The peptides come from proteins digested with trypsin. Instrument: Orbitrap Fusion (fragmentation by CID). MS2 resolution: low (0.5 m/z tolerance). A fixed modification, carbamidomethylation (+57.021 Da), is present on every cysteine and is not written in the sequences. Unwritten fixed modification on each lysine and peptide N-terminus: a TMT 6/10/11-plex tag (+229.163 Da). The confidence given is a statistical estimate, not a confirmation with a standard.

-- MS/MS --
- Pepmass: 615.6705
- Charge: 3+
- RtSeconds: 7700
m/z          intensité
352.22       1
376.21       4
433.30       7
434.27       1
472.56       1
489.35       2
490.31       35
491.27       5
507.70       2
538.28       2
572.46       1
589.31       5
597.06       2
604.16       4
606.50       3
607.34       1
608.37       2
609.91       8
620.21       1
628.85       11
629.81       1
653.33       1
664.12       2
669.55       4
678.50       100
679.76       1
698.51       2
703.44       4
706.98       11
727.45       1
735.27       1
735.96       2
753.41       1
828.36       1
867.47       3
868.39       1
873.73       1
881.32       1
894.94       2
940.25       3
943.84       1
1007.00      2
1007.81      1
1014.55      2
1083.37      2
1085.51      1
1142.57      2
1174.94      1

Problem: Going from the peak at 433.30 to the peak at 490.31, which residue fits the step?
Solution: The difference is 57.01, which corresponds to glycine (G), residue mass 57.02.

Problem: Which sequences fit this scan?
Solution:
* YNVFNFQNVGGK [very high, 99%]

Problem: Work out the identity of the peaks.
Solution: y1 = 376.21 | y2 = 433.30 | y2 isotope = 434.27 | b2-18 = 489.35 | y3 = 490.31 | y3 isotope = 491.27 | b6^2+ = 507.70 | b3 = 606.50 | b3 isotope = 607.34 | p-18^3+ = 609.91 | b8^2+ = 628.85 | b9-18^2+ = 669.55 | b9^2+ = 678.50 | y5 = 703.44 | b10^2+ = 706.98 | b5 = 867.47 | b5 isotope = 868.39 | b6 = 1014.55 | b7 = 1142.57

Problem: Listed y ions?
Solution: y1, y2, y3 and y5.